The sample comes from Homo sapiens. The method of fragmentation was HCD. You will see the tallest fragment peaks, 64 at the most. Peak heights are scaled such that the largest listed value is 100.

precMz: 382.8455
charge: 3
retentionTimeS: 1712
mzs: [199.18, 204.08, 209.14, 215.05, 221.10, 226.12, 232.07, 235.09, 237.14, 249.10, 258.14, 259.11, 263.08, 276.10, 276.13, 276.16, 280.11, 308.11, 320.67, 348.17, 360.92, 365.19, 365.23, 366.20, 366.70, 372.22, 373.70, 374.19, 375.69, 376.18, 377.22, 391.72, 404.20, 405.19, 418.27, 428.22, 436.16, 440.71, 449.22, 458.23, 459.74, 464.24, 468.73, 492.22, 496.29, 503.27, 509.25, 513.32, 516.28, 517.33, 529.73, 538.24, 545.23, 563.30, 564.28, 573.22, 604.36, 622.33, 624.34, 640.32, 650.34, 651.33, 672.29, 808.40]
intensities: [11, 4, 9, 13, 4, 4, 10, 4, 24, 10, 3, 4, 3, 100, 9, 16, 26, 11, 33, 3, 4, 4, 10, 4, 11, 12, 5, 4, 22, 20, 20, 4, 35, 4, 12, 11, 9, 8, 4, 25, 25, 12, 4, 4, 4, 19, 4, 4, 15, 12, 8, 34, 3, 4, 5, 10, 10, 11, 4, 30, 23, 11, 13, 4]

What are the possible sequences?
AC[Carbamidomethyl]FQHVKPC[Carbamidomethyl]
Probability correct: 99%

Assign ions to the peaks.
{"276.10": "y2", "404.20": "y3", "538.24": "y8++", "320.67": "y5++", "640.32": "y5", "458.23": "y7++", "376.18": "y6-NH3++", "503.27": "y4", "573.22": "internal C[Carbamidomethyl]FQH", "365.23": "internal HVK", "232.07": "b2", "436.16": "internal C[Carbamidomethyl]FQ", "529.73": "y8-NH3++", "204.08": "a2", "365.19": "internal QHV"}